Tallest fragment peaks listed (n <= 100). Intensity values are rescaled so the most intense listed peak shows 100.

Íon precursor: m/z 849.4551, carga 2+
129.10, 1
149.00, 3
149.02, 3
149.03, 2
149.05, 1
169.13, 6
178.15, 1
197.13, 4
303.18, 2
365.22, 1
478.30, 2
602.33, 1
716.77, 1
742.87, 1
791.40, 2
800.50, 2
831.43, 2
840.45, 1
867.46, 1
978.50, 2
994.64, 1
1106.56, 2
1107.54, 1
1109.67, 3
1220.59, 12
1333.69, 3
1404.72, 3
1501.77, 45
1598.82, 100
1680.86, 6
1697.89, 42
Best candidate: VPPAINQFTQALDRQ (almost certain)
Mods: none | Mass error: +3.5 ppm | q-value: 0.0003 | Taxon: Bos taurus | Neutral mass: 1696.896 Da | Residues the ladder does not order: T9-Q10, A11-D13, R14-Q15
Ions assigned: 1598.82 y14+, 1501.77 y13+, 1697.89 precursor+, 1220.59 y10+, 169.13 a2+, 197.13 b2+, 1404.72 y12+, 1333.69 y11+, 978.50 y8+, 831.43 y7+, 791.40 y14-NH3++, 1106.56 y9+, 303.18 y2+, 478.30 b5+, 365.22 b4+, 840.45 precursor-H2O++, 602.33 y5+, 867.46 b8+

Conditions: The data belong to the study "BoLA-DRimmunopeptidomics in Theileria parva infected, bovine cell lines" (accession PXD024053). The biological source of the sample is Bos taurus. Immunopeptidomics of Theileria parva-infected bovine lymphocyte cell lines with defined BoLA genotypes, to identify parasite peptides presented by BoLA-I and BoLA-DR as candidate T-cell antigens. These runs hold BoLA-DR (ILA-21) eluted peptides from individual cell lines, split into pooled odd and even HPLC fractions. The peptides were not produced by a protease digestion step.